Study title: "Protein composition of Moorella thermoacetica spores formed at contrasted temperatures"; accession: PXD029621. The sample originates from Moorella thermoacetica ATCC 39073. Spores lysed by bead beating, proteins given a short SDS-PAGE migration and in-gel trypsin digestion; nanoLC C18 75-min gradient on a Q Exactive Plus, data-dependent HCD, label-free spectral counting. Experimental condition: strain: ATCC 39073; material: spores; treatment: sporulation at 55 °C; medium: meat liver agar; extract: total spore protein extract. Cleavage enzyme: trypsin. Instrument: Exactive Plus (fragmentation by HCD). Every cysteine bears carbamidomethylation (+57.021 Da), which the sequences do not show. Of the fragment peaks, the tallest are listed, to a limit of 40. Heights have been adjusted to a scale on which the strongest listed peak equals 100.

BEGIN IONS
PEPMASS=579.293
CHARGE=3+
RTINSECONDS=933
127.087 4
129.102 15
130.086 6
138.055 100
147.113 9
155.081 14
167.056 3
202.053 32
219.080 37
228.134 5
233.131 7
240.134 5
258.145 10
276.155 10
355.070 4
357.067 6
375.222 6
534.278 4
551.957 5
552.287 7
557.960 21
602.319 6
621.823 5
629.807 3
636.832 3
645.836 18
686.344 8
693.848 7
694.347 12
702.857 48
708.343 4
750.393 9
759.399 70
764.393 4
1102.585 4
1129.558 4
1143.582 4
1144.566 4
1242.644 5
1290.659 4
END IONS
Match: AM(ox)INSTNAEREKVEK
Assignment confidence: 99%
Modifications: oxidation on M2
Matched intensity: 59%
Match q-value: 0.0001
Source protein: 5-methyltetrahydrofolate:corrinoid/iron-sulfur protein co-methyltransferase (acsE, Q46389)
Location: 93-107
Protein's organism: Moorella thermoacetica
Fragment matches: 147.11 y1, 276.16 y2, 375.22 y3, 1102.59 y9, 602.32 y10++, 1290.66 y11, 645.84 y11++, 702.86 y12++, 759.40 y13++, 219.08 b2, 129.10 y1-H2O, 130.09 y1-NH3, 258.15 y2-H2O, 636.83 y11-H2O++, 693.85 y12-H2O++, 694.35 y12-NH3++, 750.39 y13-H2O++, 155.08 b2-CH4SO, 557.96 precursor-CH4SO+++, 228.13 internal IN